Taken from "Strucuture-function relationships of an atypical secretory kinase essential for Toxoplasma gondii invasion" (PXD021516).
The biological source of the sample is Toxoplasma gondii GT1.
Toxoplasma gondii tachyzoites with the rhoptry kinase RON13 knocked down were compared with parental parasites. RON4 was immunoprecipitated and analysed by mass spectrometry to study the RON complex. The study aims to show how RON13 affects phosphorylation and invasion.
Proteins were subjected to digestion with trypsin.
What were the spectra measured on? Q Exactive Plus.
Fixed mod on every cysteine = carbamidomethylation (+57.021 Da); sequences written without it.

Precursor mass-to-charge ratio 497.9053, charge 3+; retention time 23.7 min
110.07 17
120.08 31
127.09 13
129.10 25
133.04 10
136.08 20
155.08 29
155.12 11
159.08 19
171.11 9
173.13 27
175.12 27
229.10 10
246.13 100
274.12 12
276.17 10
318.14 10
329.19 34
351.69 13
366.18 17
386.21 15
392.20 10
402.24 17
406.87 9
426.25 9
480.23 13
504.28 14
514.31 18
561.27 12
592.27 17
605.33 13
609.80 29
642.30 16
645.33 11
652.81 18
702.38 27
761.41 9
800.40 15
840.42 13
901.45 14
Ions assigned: [(175.12, "y1"), (329.19, "y3"), (514.31, "y5"), (800.40, "y8"), (901.45, "y9"), (561.27, "y11++"), (609.80, "y12++"), (406.87, "y12+++"), (274.12, "b2"), (133.04, "a1"), (246.13, "a2"), (318.14, "int. PGY"), (136.08, "immonium Y")]
Best hit: CLPGYTGNDGKPGR - 0.99
Theoretical neutral mass: 1490.6936 Da
Precursor mass error: +0.3 ppm
Explained intensity: 42%
Bonds covered: 7 of 13
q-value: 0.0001
Protein match: Microneme protein MIC7 (TGGT1_261780, S7W715)
Protein's organism: Toxoplasma gondii
Precursor neutral mass: 1490.694 Da
Order not shown by the fragments: C1-L2, G4-Y5, G7-D9, G10-K11, P12-G13